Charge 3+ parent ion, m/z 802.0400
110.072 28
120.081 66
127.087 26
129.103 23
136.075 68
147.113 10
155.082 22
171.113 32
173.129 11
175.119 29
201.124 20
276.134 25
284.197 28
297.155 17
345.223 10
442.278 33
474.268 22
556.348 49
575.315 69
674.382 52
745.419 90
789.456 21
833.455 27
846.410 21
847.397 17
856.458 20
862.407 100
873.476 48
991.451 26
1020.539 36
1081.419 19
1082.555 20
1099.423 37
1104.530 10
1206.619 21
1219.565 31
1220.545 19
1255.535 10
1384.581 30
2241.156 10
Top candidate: EEYGRFDSDVGEFQAVTELGR
Reliability: 0.99
Other candidates: n/a
PTMs: none
Calculated mass: 2403.0979 Da
Matched intensity: 57%
Protein: HLA class II histocompatibility antigen, DQ beta 2 chain (HLA-DQB2, P05538)
Location: 67-87
Peak assignments: y1 at 175.12, y3 at 345.22, y4 at 474.27, y5 at 575.32, y6 at 674.38, y7 at 745.42, y8 at 873.48, y9 at 1020.54, y11 at 1206.62, b9 at 1099.42, b11 at 1255.54, b12 at 1384.58, y8-NH3 at 856.46, b9-H2O at 1081.42, int AV at 171.11, int VT-CO at 173.13, int VT at 201.12, int FQ at 276.13, imm. F at 120.08, imm. Y at 136.08

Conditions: In terms of species, the sample is from Homo sapiens. Proteolysis was carried out with trypsin. MS2 fragmentation method: HCD.